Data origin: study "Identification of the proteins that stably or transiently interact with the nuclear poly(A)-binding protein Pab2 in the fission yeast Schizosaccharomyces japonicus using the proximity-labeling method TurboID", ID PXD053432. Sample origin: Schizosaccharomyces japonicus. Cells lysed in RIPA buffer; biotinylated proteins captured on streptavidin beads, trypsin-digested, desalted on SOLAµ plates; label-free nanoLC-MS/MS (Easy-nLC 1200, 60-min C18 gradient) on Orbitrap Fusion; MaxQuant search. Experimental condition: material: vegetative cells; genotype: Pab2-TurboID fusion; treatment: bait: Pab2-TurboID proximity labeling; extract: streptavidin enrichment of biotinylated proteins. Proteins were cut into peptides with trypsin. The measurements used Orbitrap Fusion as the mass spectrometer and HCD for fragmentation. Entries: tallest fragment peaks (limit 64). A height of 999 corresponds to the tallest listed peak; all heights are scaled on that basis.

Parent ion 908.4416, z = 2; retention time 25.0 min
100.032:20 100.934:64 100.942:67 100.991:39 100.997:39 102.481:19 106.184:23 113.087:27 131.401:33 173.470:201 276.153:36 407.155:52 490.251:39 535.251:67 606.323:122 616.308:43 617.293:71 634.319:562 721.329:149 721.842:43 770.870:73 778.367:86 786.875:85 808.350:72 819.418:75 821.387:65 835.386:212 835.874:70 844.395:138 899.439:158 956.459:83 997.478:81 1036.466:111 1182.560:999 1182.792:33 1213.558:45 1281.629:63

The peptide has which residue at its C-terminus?
Lysine, i.e. K.

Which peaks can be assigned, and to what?
1182.560 [y10]; 634.319 [b5]; 835.386 [b14 2+]; 899.439 [prec-H2O 2+]; 721.329 [b12 2+]; 844.395 [y14 2+]; 606.323 [a5]; 778.367 [y13-NH3 2+]; 786.875 [y13 2+]; 956.459 [y8]; 997.478 [b8]; 819.418 [y7]; 770.870 [b13 2+]; 617.293 [b5-NH3]; 835.874 [y14-NH3 2+]; 535.251 [b4]; 1281.629 [y11]; 407.155 [DQY internal]; 1213.558 [b10]; 616.308 [b5-H2O]; 490.251 [y4]; 276.153 [y2]

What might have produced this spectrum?
KDQYVPEHSELDVEK [99%]

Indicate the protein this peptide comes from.
40S ribosomal protein S17 (rps17b, B6K676), residues 81 to 95 (other genes whose proteins hold it: 1).

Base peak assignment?
m/z 1182.560 is due to y10, that is, the last 10 residues (PEHSELDVEK), charge 1+.